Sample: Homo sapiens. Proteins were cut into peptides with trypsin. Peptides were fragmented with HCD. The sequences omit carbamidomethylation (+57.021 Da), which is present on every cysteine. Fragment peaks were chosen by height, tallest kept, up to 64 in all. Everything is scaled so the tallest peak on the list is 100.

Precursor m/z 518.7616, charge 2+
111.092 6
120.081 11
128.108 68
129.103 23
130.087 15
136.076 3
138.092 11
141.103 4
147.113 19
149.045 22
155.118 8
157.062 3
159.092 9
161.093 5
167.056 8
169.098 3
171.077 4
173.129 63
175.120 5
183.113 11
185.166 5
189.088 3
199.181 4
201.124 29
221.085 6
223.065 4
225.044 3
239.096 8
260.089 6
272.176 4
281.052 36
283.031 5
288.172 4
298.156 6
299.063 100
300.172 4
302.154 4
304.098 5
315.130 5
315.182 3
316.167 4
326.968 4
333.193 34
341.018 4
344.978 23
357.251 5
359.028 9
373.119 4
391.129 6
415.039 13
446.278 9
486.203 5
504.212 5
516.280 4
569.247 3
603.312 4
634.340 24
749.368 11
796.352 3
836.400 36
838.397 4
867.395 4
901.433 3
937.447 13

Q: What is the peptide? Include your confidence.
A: VTSDGMLWK
Conf.: firm
Next best: none

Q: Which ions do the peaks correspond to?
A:
- 129.103: y1-H2O+
- 130.087: y1-NH3+
- 147.113: y1+
- 159.092: imm W
- 173.129: a2+
- 183.113: b2-H2O+
- 201.124: b2+
- 260.089: internal-SDG
- 302.154: internal-GML
- 304.098: internal-DGM
- 315.182: y2-H2O+
- 316.167: y2-NH3+
- 333.193: y2+
- 391.129: internal-SDGM
- 446.278: y3+
- 634.340: y5+
- 749.368: y6+
- 836.400: y7+
- 937.447: y8+